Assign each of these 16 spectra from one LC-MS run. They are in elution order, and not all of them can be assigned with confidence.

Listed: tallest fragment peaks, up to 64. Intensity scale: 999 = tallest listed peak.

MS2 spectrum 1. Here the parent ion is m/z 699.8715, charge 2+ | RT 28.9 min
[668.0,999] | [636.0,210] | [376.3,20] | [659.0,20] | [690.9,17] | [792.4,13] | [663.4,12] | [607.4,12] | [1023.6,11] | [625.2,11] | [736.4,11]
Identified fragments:
376.3 → y1
1023.6 → b6
Shortlist:
- [TMT6plex]-M[Oxidation]QEM[Oxidation]LEK[TMT6plex] (prob. 0.60)

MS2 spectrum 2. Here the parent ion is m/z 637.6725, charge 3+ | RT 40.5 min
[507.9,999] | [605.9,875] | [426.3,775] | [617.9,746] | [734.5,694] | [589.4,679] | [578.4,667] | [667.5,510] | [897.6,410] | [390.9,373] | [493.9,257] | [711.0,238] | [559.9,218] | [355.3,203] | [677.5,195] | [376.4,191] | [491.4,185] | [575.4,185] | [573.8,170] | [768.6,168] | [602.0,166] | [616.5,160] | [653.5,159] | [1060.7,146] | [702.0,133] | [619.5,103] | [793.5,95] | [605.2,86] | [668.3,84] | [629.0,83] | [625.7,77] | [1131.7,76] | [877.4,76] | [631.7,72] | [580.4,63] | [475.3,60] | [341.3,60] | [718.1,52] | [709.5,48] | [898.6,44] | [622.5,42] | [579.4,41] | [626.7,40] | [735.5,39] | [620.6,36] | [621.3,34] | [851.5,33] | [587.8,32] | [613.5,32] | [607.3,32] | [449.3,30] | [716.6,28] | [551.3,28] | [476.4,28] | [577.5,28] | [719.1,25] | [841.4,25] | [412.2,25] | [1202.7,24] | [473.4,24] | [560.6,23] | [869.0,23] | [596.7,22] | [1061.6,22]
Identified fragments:
355.3 → b5^2
376.4 → y1
390.9 → b6^2
426.3 → b7^2
449.3 → y6^2
473.4 → y2-H2O
475.3 → b3
491.4 → y2
507.9 → b8^2
578.4 → y3
579.4 → y3 13C
589.4 → b9^2
602.0 → y9^2
617.9 → b10^2
667.5 → b11^2
677.5 → y4
702.0 → b12-H2O^2
709.5 → b5
711.0 → b12^2
716.6 → y5-H2O
734.5 → y5
735.5 → y5 13C
768.6 → b13^2
851.5 → b7
897.6 → y6
898.6 → y6 13C
1060.7 → y7
1061.6 → y7 13C
1131.7 → y8
1202.7 → y9
Shortlist:
- [TMT6plex]-SASPHAAYYGVSDK[TMT6plex] (prob. 0.99)
Mods: a TMT 6/10/11-plex tag on the N-terminus and a TMT 6/10/11-plex tag on K14
Source protein: Malignant fibrous histiocytoma-amplified sequence 1 (MFHAS1, Q9Y4C4)

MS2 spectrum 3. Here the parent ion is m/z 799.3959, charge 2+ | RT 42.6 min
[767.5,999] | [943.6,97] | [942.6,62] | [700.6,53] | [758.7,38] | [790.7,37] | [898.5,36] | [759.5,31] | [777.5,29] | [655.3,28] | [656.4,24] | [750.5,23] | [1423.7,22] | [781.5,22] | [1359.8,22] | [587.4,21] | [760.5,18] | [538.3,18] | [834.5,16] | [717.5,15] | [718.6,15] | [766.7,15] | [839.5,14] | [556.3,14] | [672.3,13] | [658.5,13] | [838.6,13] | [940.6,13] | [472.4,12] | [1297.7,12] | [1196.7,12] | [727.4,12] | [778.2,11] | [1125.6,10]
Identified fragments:
587.4 → b4
700.6 → b5
790.7 → precursor-H2O^2
898.5 → y7
1423.7 → b11
Shortlist:
- [TMT6plex]-ATANLPSYNM[Oxidation]DR (prob. 0.90)
Mods: a TMT 6/10/11-plex tag on the N-terminus and oxidation on M10
Source protein: Ubiquitin-associated domain-containing protein 1 (UBAC1, Q9BSL1)

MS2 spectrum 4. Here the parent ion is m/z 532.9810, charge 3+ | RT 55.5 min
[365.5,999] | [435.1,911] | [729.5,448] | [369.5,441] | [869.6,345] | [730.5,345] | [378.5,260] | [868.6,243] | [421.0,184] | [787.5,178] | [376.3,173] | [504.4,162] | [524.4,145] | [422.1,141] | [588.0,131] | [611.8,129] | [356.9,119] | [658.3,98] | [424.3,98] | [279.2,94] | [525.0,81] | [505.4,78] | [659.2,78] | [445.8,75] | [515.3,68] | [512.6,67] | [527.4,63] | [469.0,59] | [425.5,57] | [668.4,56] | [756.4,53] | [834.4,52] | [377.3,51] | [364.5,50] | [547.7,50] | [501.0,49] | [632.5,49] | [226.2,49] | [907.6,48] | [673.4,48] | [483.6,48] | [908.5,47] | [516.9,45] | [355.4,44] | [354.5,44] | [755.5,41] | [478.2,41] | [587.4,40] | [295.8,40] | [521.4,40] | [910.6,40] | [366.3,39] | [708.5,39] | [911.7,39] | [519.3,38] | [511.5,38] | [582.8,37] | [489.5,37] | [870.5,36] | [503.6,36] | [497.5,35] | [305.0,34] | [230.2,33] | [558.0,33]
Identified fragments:
365.5 → y4^2
369.5 → b5-H2O^2
376.3 → y1
377.3 → y1 13C
378.5 → b5^2
424.3 → b2
435.1 → b6^2
504.4 → y2
521.4 → b3
587.4 → y8^2
611.8 → b9^2
632.5 → y3
729.5 → y4
755.5 → b5
868.6 → b6
Shortlist:
- [TMT6plex]-GHPSFLPQQK[TMT6plex] (prob. 0.99)
Mods: a TMT 6/10/11-plex tag on the N-terminus and a TMT 6/10/11-plex tag on K10
Source protein: WD repeat-containing protein 62 (WDR62, O43379)

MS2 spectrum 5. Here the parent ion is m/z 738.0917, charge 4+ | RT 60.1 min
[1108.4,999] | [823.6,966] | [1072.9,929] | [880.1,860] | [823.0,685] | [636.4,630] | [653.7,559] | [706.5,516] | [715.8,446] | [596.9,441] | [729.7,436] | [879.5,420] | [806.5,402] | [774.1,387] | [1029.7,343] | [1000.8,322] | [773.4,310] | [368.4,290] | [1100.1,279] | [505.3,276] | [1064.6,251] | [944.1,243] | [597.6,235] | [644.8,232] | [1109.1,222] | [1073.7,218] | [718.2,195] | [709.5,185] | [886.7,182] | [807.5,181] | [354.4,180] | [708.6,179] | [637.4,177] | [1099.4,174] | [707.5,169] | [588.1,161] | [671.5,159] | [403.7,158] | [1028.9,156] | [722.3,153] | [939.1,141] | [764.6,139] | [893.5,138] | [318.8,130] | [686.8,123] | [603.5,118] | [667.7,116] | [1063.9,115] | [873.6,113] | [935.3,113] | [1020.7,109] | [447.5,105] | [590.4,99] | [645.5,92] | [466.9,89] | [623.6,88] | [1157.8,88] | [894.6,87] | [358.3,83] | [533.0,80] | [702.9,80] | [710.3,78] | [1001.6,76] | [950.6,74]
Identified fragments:
358.3 → b1
505.3 → b2
636.4 → b3
637.4 → b3 13C
667.7 → y15^3
702.9 → b11^2
773.4 → y11^2
806.5 → b5
807.5 → b5 13C
823.0 → y12^2
879.5 → y13^2
893.5 → b6
894.6 → b6 13C
950.6 → b7
1000.8 → y15^2
1028.9 → y16^2
1064.6 → b8
1072.9 → y17^2
1108.4 → y18^2
1157.8 → y19^2
Shortlist:
- [TMT6plex]-QM[Oxidation]MVASGNQLVEC[Carbamidomethyl]QEC[Carbamidomethyl]HNLYHR (prob. 0.60)
- [TMT6plex]-QMM[Oxidation]VASGNQLVEC[Carbamidomethyl]QEC[Carbamidomethyl]HNLYHR (prob. 0.40)
Localization is not certain.
Source protein: Integrator complex subunit 12 (INTS12, Q96CB8)

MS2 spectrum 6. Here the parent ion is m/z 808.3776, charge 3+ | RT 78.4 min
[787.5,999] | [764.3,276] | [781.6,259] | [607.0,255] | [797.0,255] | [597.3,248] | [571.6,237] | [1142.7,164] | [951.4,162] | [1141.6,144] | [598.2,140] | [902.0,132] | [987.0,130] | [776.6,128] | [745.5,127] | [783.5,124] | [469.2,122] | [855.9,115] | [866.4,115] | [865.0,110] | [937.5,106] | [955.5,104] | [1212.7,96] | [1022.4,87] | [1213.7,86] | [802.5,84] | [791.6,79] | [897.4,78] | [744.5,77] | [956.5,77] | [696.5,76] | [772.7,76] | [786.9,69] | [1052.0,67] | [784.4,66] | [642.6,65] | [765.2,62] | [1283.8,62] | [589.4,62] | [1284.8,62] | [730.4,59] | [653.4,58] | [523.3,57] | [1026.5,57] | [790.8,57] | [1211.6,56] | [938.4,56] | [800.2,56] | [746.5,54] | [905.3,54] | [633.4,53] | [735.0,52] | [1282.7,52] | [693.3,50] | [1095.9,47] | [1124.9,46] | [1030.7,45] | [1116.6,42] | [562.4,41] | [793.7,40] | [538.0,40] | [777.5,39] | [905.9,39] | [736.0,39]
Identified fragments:
469.2 → y3
589.4 → a3
597.3 → y4
696.5 → y5
735.0 → y12^2
745.5 → b4
746.5 → b4 13C
764.3 → b11^2
783.5 → y6
784.4 → y6 13C
791.6 → y13^2
802.5 → precursor-H2O^3
897.4 → y7
937.5 → b6-H2O
938.4 → b6-H2O 13C
955.5 → b6
956.5 → b6 13C
1026.5 → y8
1141.6 → b7
1211.6 → y10
1212.7 → b8
1213.7 → b8 13C
1282.7 → y11
1283.8 → b9
1284.8 → b9 13C
Shortlist:
- [TMT6plex]-EEEQPLWAANENSVQM[Oxidation]M[Oxidation]R (prob. 0.99)
Mods: a TMT 6/10/11-plex tag on the N-terminus, oxidation on M16 and oxidation on M17
Source protein: Centrosomal protein of 97 kDa (CEP97, Q8IW35)

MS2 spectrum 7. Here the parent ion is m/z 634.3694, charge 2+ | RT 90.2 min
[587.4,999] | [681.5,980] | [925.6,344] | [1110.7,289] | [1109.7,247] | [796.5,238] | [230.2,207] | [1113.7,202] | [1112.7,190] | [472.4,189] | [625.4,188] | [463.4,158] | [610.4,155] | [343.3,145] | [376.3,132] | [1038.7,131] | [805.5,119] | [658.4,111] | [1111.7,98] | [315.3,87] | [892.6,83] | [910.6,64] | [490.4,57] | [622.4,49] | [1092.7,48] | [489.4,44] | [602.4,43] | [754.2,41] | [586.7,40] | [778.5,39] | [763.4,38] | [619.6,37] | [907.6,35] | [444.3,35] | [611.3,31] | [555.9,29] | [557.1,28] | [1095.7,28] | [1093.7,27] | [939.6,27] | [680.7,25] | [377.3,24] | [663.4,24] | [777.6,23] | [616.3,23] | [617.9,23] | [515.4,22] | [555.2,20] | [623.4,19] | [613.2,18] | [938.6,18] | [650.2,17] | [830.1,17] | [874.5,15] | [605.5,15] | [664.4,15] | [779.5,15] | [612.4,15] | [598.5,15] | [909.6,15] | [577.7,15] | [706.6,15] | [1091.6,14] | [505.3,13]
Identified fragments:
315.3 → a1
343.3 → b1
376.3 → y1
377.3 → y1 13C
444.3 → a2
463.4 → y2
472.4 → b2
587.4 → b3
610.4 → y3
611.3 → y3 13C
625.4 → precursor-H2O^2
658.4 → b4
663.4 → y4-H2O
681.5 → y4
777.6 → a5
778.5 → y5-H2O
796.5 → y5
805.5 → b5
874.5 → b6-H2O
892.6 → b6
907.6 → y6-H2O
925.6 → y6
Shortlist:
- [TMT6plex]-IEDAFSK[TMT6plex] (prob. 0.70)
- [TMT6plex]-LEDAFSK[TMT6plex] (prob. 0.25)
The I/L forms fit the peaks equally well.

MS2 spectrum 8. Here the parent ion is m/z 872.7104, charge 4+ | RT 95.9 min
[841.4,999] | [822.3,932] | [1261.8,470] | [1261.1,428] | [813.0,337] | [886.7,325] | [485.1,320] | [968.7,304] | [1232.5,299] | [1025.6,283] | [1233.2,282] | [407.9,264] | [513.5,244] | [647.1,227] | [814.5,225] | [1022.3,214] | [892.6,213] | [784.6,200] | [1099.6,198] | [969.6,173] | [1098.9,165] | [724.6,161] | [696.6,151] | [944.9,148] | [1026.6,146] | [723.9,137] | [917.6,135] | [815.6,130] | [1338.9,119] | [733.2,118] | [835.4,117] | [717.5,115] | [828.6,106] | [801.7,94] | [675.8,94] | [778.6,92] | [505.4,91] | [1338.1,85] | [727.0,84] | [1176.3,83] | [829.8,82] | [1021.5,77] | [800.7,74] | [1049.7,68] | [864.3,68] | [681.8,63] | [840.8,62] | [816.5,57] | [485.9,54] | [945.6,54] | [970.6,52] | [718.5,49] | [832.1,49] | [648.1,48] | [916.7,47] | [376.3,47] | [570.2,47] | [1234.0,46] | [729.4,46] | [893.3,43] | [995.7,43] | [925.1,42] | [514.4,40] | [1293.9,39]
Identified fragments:
376.3 → y1
407.9 → y5^2
485.1 → y7^2
505.4 → y2
513.5 → y8^2
647.1 → y11^2
696.6 → b10^2
717.5 → y4
718.5 → y4 13C
723.9 → y13^2
733.2 → b20^3
814.5 → y5
815.6 → y5 13C
829.8 → y16^2
892.6 → b26^3
944.9 → b16^2
968.7 → y7
969.6 → y7 13C
1021.5 → b18^2
1025.6 → y8
1026.6 → y8 13C
1098.9 → b20^2
1232.5 → b23^2
1261.1 → b24^2
1338.1 → b26^2
Shortlist:
- [TMT6plex]-GLEC[Carbamidomethyl]PALQHRPSPASGPGPGPGLGPGPPDEK[TMT6plex] (prob. 0.99)
Mods: a TMT 6/10/11-plex tag on the N-terminus, carbamidomethylation on C4 and a TMT 6/10/11-plex tag on K31
Source protein: Rho GTPase-activating protein 30 (ARHGAP30, Q7Z6I6)

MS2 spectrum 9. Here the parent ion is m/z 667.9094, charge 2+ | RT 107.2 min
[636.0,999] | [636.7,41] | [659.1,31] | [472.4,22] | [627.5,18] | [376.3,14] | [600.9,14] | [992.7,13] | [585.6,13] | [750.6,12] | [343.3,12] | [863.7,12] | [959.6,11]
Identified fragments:
343.3 → b1
376.3 → y1
636.7 → y3
659.1 → precursor-H2O^2
959.6 → b6
Shortlist:
- [TMT6plex]-LEINM[Oxidation]LK[TMT6plex] (prob. 0.90)
Mods: a TMT 6/10/11-plex tag on the N-terminus, oxidation on M5 and a TMT 6/10/11-plex tag on K7
Source protein: Mitogen-activated protein kinase kinase kinase kinase 4 (MAP4K4, O95819)

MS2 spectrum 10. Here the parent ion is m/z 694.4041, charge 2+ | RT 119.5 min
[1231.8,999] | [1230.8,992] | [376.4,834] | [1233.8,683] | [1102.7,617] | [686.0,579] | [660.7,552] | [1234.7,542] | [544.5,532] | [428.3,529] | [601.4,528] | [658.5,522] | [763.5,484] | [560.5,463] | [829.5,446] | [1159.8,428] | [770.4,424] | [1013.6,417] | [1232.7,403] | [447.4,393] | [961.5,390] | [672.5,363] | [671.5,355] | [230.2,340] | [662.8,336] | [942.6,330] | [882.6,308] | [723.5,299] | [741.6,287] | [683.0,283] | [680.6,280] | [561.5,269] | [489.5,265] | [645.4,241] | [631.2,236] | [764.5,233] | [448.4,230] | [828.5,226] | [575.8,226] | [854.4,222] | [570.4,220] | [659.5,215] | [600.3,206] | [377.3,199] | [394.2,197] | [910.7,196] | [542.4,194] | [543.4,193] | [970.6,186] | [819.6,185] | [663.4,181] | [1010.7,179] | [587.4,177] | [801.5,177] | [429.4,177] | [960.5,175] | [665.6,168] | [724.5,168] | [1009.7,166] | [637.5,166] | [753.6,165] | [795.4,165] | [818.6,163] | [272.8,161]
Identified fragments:
376.4 → y1
377.3 → y1 13C
447.4 → y2
542.4 → a3 or y3-H2O
560.5 → y3
570.4 → b3
801.5 → y5-NH3
818.6 → y5
828.5 → b5
Shortlist:
- [TMT6plex]-GPWEELAK[TMT6plex] (prob. 0.90)
Mods: a TMT 6/10/11-plex tag on the N-terminus and a TMT 6/10/11-plex tag on K8
Source protein: Centrosome-associated protein 350 (CEP350, Q5VT06)

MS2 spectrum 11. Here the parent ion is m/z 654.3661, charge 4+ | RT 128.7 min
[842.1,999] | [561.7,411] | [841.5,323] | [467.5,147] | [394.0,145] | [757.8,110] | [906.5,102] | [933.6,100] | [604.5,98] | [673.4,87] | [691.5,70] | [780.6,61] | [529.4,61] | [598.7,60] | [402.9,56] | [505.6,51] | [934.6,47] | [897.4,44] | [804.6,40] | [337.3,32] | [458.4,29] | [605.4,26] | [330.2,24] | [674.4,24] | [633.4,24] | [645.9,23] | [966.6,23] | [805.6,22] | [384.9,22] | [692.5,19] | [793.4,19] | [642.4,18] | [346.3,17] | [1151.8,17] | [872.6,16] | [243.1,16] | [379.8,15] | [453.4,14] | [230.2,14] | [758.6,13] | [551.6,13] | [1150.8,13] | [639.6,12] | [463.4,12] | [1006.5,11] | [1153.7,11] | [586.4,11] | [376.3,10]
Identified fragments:
394.0 → b6-H2O^2
402.9 → b6^2
529.4 → y14^3
561.7 → y15^3
604.5 → b4
605.4 → b4 13C
673.4 → b5-H2O
674.4 → b5-H2O 13C
691.5 → b5
692.5 → b5 13C
757.8 → y13^2
804.6 → b6
805.6 → b6 13C
841.5 → y15^2
906.5 → y16^2
933.6 → b7
934.6 → b7 13C
Shortlist:
- [TMT6plex]-SSTVSLEPAPVTVHIDHLVVER (prob. 0.90)
Mods: a TMT 6/10/11-plex tag on the N-terminus
Source protein: Bridge-like lipid transfer protein family member 3B (BLTP3B, A0JNW5)

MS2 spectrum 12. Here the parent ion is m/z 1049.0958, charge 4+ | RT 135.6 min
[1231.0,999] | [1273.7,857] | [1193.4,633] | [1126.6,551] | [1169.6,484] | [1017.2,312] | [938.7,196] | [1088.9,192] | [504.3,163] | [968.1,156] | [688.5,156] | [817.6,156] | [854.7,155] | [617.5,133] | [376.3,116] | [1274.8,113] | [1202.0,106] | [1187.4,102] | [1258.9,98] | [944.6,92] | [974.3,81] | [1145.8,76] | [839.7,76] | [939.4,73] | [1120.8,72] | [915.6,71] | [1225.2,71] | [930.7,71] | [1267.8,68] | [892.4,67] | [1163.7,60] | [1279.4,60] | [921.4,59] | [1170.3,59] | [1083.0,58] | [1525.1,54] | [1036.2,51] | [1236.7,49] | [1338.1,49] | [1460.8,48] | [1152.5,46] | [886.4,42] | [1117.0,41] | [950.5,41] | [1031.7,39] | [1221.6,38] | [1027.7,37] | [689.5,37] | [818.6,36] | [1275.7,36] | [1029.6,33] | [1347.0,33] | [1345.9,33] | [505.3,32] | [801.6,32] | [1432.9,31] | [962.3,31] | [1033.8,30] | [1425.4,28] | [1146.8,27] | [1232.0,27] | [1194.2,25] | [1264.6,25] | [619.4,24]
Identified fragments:
376.3 → y1
504.3 → y2
505.3 → y2 13C
617.5 → y3
688.5 → y4
689.5 → y4 13C
817.6 → y5
818.6 → y5 13C
854.7 → b9^2
930.7 → y6
938.7 → b11^2
944.6 → b2 or b22-H2O^3
974.3 → b23^3
1017.2 → b24^3
1027.7 → y7-NH3
1088.9 → b26^3
1126.6 → b27^3
1145.8 → y8
1146.8 → y8 13C
1169.6 → b28^3
1202.0 → b17^2
1231.0 → b30^3
1258.9 → b18^2
1273.7 → b31^3
1274.8 → y9
1275.7 → y9 13C
1338.1 → b20^2
1345.9 → y10
1347.0 → y10 13C
1432.9 → y11
1525.1 → b24^2
Shortlist:
- [TMT6plex]-K[TMT6plex]K[TMT6plex]PTPIQLNPAPDGSAVNGTSSAETNLEALQK[TMT6plex] (prob. 0.99)
Mods: a TMT 6/10/11-plex tag on the N-terminus, a TMT 6/10/11-plex tag on K1, a TMT 6/10/11-plex tag on K2 and a TMT 6/10/11-plex tag on K32
Source protein: Dual specificity mitogen-activated protein kinase kinase 1 (MAP2K1, Q02750)

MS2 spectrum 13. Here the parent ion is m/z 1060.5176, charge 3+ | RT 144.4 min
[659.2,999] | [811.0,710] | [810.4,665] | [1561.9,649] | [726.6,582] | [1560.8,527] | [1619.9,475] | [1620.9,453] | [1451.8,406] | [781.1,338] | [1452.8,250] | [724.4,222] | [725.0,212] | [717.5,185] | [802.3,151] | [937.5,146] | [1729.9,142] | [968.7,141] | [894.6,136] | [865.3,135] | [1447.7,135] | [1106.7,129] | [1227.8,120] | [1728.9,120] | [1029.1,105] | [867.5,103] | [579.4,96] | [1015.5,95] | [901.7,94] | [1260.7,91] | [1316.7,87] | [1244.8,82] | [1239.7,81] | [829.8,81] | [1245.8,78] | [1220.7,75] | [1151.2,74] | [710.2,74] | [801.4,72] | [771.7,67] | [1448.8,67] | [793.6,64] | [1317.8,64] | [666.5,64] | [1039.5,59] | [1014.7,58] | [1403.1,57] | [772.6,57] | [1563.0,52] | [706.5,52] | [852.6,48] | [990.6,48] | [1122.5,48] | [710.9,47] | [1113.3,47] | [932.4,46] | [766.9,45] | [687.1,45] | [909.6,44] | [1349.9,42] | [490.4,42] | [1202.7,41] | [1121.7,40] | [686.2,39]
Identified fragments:
490.4 → y2
579.4 → b3
659.2 → b9^2
666.5 → b4
706.5 → y4
717.5 → y12-H2O^2
724.4 → b10^2
726.6 → y12^2
781.1 → b11^2
793.6 → y5
801.4 → y14-H2O^2
810.4 → y14^2
829.8 → b12^2
852.6 → b5
865.3 → b13^2
909.6 → b6
932.4 → y16^2
937.5 → y7
1014.7 → b16^2
1113.3 → b18-H2O^2
1239.7 → y10
1316.7 → b9
1317.8 → b9 13C
1447.7 → b10
1448.8 → b10 13C
1451.8 → y12
1452.8 → y12 13C
1560.8 → b11
1619.9 → y14
1620.9 → y14 13C
1728.9 → b13
1729.9 → b13 13C
Shortlist:
- [TMT6plex]-HIVSWGYEDMLPAPDSNTGSSSENK[TMT6plex] (prob. 0.99)
Mods: a TMT 6/10/11-plex tag on the N-terminus and a TMT 6/10/11-plex tag on K25
Source protein: Isoform 5 of Probable E3 ubiquitin-protein ligase HECTD4 (HECTD4, Q9Y4D8-5)

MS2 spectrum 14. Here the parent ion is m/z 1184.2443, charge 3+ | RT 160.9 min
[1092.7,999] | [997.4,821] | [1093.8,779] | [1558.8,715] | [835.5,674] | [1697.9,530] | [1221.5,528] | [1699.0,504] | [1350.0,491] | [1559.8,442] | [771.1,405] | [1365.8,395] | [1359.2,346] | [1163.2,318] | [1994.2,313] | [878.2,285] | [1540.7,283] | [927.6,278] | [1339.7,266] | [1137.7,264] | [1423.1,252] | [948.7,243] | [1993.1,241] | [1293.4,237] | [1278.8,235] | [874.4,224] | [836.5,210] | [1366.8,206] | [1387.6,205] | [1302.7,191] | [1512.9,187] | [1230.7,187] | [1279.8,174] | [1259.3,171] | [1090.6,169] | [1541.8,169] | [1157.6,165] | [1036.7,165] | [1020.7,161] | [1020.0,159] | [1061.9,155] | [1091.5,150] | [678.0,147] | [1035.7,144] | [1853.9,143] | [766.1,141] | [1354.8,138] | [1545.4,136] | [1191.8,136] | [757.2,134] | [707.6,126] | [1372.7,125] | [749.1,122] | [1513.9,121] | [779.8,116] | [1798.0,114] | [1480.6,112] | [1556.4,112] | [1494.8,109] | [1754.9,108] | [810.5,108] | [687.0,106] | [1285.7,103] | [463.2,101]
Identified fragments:
463.2 → y2
687.0 → b11^2
707.6 → y4
757.2 → y13^2
835.5 → y6
836.5 → y6 13C
874.4 → b6
878.2 → b14^2
927.6 → b15^2
948.7 → y17^2 or y7
997.4 → y18^2
1020.0 → b17^2
1035.7 → y8
1092.7 → y9
1191.8 → y10
1278.8 → y11
1279.8 → y11 13C
1285.7 → b10
1293.4 → b23-H2O^2
1350.0 → b24-H2O^2
1365.8 → y12
1366.8 → y12 13C
1372.7 → b11
1387.6 → b25^2
1423.1 → b26^2
1480.6 → b27^2
1494.8 → y13-H2O
1512.9 → y13
1513.9 → y13 13C
1540.7 → b12-H2O
1541.8 → b12-H2O 13C
1558.8 → b12
1559.8 → b12 13C
1697.9 → y15
1699.0 → y15 13C
1754.9 → b14
1853.9 → b15
1993.1 → y18
1994.2 → y18 13C
Shortlist:
- [TMT6plex]-DHASSM[Oxidation]PNAESWPVVGQFSSVGSLGADESK[TMT6plex] (prob. 0.99)
Mods: a TMT 6/10/11-plex tag on the N-terminus, oxidation on M6 and a TMT 6/10/11-plex tag on K30
Source protein: Tyrosyl-DNA phosphodiesterase 1 (TDP1, Q9NUW8)

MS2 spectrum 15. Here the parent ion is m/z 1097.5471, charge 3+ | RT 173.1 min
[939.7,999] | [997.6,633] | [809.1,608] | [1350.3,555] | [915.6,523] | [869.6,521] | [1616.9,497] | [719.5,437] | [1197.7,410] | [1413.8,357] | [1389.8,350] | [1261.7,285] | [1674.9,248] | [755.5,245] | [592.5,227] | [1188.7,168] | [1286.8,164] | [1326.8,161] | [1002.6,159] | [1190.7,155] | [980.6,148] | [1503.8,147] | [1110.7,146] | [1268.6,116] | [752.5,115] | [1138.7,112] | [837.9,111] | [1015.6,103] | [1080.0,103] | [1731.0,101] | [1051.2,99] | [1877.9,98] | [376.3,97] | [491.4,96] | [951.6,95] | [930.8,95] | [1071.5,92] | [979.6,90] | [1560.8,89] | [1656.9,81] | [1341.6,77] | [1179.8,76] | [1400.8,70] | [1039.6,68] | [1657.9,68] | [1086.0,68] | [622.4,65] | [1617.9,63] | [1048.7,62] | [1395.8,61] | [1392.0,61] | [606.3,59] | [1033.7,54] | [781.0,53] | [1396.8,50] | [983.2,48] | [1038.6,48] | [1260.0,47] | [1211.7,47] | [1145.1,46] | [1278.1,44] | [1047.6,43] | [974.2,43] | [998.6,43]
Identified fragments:
376.3 → y1
491.4 → y2
592.5 → y3
606.3 → b3
719.5 → b4
752.5 → b12^2
755.5 → y4
781.0 → y11^2
809.1 → b13^2
837.9 → y12^2
869.6 → y5
915.6 → b6
930.8 → b15-H2O^2
939.7 → b15^2
951.6 → y14^2
974.2 → b16-H2O^2
979.6 → y6-H2O
980.6 → y6-NH3
983.2 → b16^2
997.6 → y6
998.6 → y6 13C
1002.6 → b7
1015.6 → y15^2
1038.6 → b17-H2O^2
1047.6 → b17^2
1051.2 → y16^2
1110.7 → y7
1138.7 → b19-H2O^2
1145.1 → y18^2
1188.7 → y19^2
1190.7 → b9
1197.7 → y8
1211.7 → b20^2
1261.7 → b10
1268.6 → b21^2
1286.8 → y21^2
1326.8 → y9
1350.3 → b22^2
1389.8 → b11
1392.0 → b23-H2O^2
1395.8 → y10-H2O
1400.8 → b23^2
1413.8 → y10
1503.8 → b12
1560.8 → y11
1616.9 → b13
1617.9 → b13 13C
1656.9 → y12-H2O
1674.9 → y12
1731.0 → b14
1877.9 → b15
Shortlist:
- [TMT6plex]-TDC[Carbamidomethyl]LPVSSTAQNINFSESIQNYTDK[TMT6plex] (prob. 0.99)
Mods: a TMT 6/10/11-plex tag on the N-terminus, carbamidomethylation on C3 and a TMT 6/10/11-plex tag on K25
Source protein: RecQ-like DNA helicase BLM (BLM, P54132)

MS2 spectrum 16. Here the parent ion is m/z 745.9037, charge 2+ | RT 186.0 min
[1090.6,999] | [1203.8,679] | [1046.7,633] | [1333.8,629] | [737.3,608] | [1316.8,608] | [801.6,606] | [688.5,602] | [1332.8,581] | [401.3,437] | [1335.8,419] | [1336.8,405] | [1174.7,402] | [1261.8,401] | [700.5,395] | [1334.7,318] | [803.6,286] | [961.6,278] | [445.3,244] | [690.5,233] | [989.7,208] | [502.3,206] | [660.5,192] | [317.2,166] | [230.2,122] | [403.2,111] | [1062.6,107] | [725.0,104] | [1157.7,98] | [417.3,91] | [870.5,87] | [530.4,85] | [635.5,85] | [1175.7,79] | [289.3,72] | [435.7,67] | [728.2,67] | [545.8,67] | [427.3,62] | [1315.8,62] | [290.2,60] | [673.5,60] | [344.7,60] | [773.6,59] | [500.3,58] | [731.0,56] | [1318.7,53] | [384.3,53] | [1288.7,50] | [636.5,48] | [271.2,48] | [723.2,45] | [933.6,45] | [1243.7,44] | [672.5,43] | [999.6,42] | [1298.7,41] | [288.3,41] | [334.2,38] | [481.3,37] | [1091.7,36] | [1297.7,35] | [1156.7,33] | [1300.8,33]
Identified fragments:
271.2 → y2-NH3
288.3 → y2
289.3 → a1
317.2 → b1
384.3 → y3-NH3
401.3 → y3
417.3 → a2
427.3 → b2-H2O
445.3 → b2
502.3 → b3
530.4 → y4
660.5 → a4
672.5 → y5-H2O
673.5 → y5-NH3
688.5 → b4
690.5 → y5
737.3 → precursor-H2O^2
773.6 → a5
801.6 → b5
803.6 → y6
933.6 → a6
961.6 → b6
989.7 → y7
1046.7 → y8
1062.6 → a7
1090.6 → b7
1091.7 → b7 13C
1156.7 → y9-H2O
1157.7 → y9-NH3
1174.7 → y9
1203.8 → b8
1288.7 → a9
1298.7 → b9-H2O
1316.8 → b9
Shortlist:
- [TMT6plex]-SQGWLC[Carbamidomethyl]ELLR (prob. 0.99)
Mods: a TMT 6/10/11-plex tag on the N-terminus and carbamidomethylation on C6

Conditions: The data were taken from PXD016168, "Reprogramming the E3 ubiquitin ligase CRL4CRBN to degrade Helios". The sample was prepared from Homo sapiens. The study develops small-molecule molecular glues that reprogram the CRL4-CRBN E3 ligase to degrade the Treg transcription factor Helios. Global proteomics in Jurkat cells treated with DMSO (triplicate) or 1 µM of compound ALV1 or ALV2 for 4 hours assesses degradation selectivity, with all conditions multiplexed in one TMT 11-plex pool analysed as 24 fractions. The sample: run type: fraction series; strain: Jurkat; material: cells; health: T-cell acute lymphoblastic leukemia cell line; time: 4 hours; tmt channels: vehicle (DMSO) x3, ALV1 1 µM, ALV2 1 µM; fraction: 20. Protease: trypsin. Fragment spectra were generated by CID and measured on Orbitrap Fusion Lumos. MS2 resolution: low (0.5 m/z tolerance).